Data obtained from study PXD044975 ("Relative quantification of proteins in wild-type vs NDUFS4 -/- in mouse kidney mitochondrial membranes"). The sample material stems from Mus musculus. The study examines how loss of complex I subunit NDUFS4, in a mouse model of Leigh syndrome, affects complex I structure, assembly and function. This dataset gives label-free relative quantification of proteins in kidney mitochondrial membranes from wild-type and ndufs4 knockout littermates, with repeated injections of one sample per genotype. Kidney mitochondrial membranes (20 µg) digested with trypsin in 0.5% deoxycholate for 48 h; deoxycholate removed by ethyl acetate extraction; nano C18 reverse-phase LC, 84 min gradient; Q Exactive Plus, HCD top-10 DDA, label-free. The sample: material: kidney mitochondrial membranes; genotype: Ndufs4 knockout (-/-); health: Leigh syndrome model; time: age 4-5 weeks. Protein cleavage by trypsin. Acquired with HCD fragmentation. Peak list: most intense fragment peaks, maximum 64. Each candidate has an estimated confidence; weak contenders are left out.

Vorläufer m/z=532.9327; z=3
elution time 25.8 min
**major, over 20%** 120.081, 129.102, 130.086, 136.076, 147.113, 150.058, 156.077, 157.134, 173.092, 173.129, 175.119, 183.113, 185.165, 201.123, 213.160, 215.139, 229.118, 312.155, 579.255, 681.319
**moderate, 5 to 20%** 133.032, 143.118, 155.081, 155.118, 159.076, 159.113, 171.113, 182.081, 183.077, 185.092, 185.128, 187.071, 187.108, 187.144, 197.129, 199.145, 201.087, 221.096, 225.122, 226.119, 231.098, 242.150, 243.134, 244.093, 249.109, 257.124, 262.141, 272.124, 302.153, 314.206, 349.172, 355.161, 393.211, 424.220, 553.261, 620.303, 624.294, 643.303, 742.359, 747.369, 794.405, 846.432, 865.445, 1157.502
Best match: LVEVNGENVEKETH
Match probability: 0.75
Explained peaks:
156.08 → y1
185.17 → a2
213.16 → b2
257.12 → y2
314.21 → a3
643.30 → y5